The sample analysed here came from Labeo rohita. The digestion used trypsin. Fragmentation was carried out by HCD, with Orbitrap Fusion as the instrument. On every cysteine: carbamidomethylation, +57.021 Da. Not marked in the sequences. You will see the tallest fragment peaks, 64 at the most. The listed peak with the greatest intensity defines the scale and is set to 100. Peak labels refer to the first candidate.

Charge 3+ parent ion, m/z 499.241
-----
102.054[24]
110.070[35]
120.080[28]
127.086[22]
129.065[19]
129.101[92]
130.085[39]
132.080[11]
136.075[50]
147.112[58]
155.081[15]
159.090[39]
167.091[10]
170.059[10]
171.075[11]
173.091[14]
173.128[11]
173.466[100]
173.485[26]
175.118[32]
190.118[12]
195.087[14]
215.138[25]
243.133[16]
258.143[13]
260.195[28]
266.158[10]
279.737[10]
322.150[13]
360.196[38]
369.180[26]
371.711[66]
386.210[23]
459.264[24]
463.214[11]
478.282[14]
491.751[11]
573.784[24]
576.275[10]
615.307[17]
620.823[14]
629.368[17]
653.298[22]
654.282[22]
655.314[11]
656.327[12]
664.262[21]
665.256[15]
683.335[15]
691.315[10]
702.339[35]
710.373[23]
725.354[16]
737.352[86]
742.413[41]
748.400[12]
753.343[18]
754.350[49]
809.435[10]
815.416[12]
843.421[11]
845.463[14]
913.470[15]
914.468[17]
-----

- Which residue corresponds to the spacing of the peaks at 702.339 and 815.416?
  The residue matching the gap of 113.077 is leucine or isoleucine (L/I), residue mass 113.084.

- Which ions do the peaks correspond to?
  129.101 [y1-H2O] | 147.112 [y1] | 136.075 [imm(Y)] | 130.085 [y1-NH3] | 159.090 [imm(W)] | 702.339 [y7] | 110.070 [imm(H)] | 102.054 [imm(E)] | 573.784 [y11++] | 615.307 [y6] | 322.150 [a2] | 258.143 [y2-H2O] | 815.416 [y8] | 655.314 [y12++]

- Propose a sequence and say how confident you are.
  WYHGHLSGPNAEK, 99%

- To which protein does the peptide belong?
  protein-tyrosine-phosphatase (ROHU_036166, A0A498NJC5), residues 1922 to 1934; number of other genes with the same peptide: 1.